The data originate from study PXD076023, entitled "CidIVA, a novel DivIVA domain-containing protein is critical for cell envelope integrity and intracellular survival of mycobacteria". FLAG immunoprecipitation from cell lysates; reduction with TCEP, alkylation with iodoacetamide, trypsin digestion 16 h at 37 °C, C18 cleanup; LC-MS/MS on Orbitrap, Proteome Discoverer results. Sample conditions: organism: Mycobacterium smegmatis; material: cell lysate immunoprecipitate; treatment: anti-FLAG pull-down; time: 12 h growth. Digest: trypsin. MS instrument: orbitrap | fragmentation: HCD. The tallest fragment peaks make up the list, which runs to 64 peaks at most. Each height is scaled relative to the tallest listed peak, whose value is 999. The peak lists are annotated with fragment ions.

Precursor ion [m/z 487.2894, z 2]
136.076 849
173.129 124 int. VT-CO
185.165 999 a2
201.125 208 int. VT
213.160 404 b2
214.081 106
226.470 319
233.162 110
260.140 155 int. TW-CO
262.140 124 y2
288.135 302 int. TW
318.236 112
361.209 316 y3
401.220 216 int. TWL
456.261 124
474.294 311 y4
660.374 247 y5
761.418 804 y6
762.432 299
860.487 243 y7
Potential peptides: {"IVTWLVDK": 0.99}
Modifications: none; Elemental formula: C47H76N10O12; Monoisotopic mass: 972.5644 Da; Mass error: -0.2 ppm; Matched intensity: 70%; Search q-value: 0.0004; Order not fixed by the main ion series: D7-K8